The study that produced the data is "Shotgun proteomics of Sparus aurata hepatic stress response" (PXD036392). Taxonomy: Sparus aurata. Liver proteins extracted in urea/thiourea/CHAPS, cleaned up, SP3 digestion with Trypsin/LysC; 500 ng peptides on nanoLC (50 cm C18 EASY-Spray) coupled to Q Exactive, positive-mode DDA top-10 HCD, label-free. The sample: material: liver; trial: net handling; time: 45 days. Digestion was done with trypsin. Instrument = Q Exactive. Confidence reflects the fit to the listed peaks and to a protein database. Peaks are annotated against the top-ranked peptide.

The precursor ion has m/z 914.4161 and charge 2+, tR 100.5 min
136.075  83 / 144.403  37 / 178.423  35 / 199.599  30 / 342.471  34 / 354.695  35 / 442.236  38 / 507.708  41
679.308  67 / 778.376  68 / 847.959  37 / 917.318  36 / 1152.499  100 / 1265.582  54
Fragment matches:
  679.308 y6
  778.376 y7 +V
  1152.499 y10 +DMQ
  1265.582 y11 +L
  136.075 immonium Y
Proposed sequence: YGNDLLDMQVGQTDMK
Probability: 90%
Modifications: none; Molecular formula: C76H122N20O28S2; Theoretical neutral mass: 1826.8179 Da; Source protein: Vitellogenin domain-containing protein (apobb.1, A0A671W882); Protein's organism: Sparus aurata; Precursor neutral mass: 1826.818 Da; Residues the ladder does not order: Y1-L5, D7-Q9, G11-K16